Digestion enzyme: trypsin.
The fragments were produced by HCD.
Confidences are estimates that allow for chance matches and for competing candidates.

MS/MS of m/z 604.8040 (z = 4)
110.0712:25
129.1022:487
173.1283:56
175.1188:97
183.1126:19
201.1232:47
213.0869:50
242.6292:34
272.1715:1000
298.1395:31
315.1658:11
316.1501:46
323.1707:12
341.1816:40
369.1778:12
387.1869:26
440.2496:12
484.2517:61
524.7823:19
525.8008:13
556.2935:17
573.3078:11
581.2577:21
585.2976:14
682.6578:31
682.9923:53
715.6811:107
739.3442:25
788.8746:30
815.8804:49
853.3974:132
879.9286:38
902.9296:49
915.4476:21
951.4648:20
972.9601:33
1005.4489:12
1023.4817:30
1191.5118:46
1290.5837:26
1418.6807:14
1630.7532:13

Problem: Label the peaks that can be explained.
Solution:
  175.1188 y_1 +R
  272.1715 y_2 +P
  484.2517 y_4 +PD
  242.6292 y_4^2
  951.4648 y_17^2
  201.1232 b_2 +VT
  316.1501 b_3 +D
  387.1869 b_4 +A
  739.3442 b_14^2
  788.8746 b_15^2 +V
  853.3974 b_16^2 +E
  902.9296 b_17^2 +V
  715.6811 b_20^3 +KPD
  183.1126 b_2-H2O
  298.1395 b_3-H2O
  369.1778 b_4-H2O
  173.1283 a_2
  213.0869 int(PD)
  315.1658 int(DAK)
  341.1816 int(KPD)
  440.2496 int(VKPD)

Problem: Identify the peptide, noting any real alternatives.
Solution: VTDAKGESDTDRTTVEVKPDPR
Probability: 0.99